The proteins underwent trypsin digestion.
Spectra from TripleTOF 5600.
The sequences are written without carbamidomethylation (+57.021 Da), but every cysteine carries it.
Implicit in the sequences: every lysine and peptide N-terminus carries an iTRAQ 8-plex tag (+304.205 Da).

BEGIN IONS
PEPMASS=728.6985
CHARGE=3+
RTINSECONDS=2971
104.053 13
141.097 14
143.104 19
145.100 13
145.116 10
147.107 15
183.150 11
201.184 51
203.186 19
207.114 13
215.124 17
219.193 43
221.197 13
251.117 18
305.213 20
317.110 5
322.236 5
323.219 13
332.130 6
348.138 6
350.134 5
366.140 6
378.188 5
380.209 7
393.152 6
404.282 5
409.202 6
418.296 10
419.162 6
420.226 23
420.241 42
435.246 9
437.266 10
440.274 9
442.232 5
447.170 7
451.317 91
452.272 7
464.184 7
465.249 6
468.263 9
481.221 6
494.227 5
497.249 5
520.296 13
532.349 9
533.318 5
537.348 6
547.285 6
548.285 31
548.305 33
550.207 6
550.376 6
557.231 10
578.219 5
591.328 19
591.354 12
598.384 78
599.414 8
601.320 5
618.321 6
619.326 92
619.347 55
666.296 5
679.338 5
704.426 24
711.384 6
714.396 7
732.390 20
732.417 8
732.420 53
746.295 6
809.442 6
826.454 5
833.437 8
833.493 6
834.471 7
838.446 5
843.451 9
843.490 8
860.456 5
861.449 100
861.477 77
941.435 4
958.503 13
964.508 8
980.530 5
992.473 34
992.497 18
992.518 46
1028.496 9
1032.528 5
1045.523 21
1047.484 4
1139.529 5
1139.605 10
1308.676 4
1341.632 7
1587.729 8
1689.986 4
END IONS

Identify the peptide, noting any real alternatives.
DQALEMFSDNMFK
Est. probability: 99%
Also possible: none in contention

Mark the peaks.
451.317 → y1
598.384 → y2
958.503 → y5
1045.523 → y6
420.241 → b1
548.305 → b2
619.326 → b3
732.420 → b4
861.449 → b5
992.497 → b6
1341.632 → b9
826.454 → y4-NH3
1028.496 → y6-NH3
601.320 → b3-H2O
714.396 → b4-H2O
843.451 → b5-H2O
520.296 → a2
704.426 → a4
964.508 → a6
317.110 → internal-SDN
350.134 → internal-FSD
442.232 → internal-QALE
104.053 → immonium M
305.213 → tag ion

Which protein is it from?
threonine--tRNA ligase (Ahy_A05g025339, A0A445D857), residues 219 to 231.

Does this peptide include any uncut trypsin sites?
There are none.